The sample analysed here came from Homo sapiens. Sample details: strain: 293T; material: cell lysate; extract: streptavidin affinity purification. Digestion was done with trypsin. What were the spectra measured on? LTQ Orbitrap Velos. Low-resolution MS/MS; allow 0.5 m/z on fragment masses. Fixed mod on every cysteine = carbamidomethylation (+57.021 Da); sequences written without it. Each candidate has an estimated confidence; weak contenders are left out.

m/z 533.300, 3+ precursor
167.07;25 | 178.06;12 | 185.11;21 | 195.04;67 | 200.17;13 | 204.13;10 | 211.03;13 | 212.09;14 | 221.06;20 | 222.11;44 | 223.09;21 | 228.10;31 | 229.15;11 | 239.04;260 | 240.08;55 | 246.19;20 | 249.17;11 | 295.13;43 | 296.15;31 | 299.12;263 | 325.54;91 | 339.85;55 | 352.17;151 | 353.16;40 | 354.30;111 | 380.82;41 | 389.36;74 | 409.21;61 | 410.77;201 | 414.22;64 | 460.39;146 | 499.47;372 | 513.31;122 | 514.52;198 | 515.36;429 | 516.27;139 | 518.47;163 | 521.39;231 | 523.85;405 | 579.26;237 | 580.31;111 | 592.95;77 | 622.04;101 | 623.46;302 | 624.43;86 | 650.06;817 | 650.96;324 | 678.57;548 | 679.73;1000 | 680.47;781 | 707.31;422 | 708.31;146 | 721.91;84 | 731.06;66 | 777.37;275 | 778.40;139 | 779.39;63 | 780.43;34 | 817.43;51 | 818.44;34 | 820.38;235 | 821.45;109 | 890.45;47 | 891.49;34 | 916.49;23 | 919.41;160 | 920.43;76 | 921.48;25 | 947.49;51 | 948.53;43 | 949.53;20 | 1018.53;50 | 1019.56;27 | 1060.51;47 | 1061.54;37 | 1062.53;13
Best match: DGR(+6)WTGLVGDLLAGR(+6) [45%]; else DGR(+6)WTGVLGDLLAGR(+6) [25%]; else something unlisted [30%]
The order of two neighbouring residues is in doubt.
Observed mass: 1596.878 Da
Peak identities for the first candidate: 650.06: y6, 680.47: b13 2+, 707.31: y7, 650.96: y6 iso1, 623.46: y12-H2O 2+, 521.39: b4, 919.41: y9, 460.39: y9 2+, 708.31: y7 iso1, 354.30: y7 2+, 622.04: b5, 325.54: y6 2+, 920.43: y9 iso1, 221.06: y2-NH3